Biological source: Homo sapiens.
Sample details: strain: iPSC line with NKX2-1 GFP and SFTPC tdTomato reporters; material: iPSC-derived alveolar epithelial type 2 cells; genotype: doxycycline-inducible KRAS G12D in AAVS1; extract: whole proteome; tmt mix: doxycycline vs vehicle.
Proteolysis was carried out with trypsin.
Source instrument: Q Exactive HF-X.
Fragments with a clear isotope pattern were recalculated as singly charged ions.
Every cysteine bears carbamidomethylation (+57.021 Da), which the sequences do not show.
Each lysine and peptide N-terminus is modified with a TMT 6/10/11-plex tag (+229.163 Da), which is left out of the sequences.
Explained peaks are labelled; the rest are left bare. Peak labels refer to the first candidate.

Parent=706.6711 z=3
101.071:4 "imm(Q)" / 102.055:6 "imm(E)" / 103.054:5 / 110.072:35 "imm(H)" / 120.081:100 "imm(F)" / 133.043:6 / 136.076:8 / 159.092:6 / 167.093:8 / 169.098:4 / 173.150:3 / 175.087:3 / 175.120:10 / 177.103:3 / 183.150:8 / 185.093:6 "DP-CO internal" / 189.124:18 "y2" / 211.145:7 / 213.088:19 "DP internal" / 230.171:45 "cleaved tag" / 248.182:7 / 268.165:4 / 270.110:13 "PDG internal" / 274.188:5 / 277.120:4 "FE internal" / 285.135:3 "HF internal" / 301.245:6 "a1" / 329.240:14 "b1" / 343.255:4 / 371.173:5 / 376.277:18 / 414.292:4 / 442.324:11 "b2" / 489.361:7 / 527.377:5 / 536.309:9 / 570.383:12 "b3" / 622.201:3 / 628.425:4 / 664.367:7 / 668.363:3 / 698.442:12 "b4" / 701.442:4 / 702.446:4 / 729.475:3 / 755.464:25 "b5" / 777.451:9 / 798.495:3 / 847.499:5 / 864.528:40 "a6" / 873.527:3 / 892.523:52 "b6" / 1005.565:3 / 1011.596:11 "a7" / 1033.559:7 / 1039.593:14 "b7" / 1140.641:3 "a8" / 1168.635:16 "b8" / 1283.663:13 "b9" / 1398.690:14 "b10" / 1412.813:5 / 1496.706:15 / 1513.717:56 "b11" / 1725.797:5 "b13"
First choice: VLQQGHFEDDDPDGFLG
Confidence: 99%
PTMs: only the fixed ones | Molecular formula: C91[13C]4H137N22[15N]O32 | Theoretical neutral mass: 2116.9905 Da | Mass error: +0.5 ppm | Intensity explained: 72% | Cleavages seen: 13 of 16 | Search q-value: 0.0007 | From protein: Sterile alpha motif domain-containing protein 1 (SAMD1, Q6SPF0) | Species: Homo sapiens | Measured neutral mass: 2116.991 Da | Residues the ladder does not order: P12-D13, G14-F15, L16-G17